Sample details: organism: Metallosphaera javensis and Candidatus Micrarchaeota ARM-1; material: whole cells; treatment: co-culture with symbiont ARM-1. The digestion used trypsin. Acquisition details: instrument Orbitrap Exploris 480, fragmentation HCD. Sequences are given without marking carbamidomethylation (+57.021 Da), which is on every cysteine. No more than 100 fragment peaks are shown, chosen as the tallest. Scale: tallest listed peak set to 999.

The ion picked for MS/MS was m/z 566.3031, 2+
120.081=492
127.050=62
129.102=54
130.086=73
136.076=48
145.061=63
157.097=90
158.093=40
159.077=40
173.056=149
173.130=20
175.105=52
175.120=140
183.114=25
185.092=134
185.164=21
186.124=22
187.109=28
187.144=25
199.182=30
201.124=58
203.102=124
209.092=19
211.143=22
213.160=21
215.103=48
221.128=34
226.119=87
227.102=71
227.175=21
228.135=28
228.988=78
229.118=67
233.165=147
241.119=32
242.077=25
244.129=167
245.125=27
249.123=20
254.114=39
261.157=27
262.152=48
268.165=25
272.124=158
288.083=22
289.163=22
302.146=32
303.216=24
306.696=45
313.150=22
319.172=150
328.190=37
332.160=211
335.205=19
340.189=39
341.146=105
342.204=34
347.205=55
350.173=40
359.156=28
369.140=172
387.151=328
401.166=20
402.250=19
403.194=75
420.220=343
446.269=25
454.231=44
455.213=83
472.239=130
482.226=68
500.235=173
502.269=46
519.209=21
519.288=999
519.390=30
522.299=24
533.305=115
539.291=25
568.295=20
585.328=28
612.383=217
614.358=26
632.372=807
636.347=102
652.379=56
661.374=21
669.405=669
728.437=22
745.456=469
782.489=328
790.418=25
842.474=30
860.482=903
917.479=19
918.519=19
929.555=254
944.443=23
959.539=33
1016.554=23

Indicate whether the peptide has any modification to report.
No modifications to list.

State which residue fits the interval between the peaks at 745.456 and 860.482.
Between the peaks lies a gap of 115.026, matching aspartate (D), for which the residue mass is 115.027.

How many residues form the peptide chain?
10 residues in total.

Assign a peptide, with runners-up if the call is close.
* DGVDLDTIRK 0.99

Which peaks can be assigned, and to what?
129.102 -> y1-H2O, 130.086 -> y1-NH3, 145.061 -> a2, 173.056 -> b2, 244.129 -> a3, 254.114 -> b3-H2O, 272.124 -> b3, 303.216 -> y2, 359.156 -> a4, 369.140 -> b4-H2O, 387.151 -> b4, 472.239 -> a5, 482.226 -> b5-H2O, 500.235 -> b5, 614.358 -> y5-H2O, 632.372 -> y5, 745.456 -> y6, 842.474 -> y7-H2O, 860.482 -> y7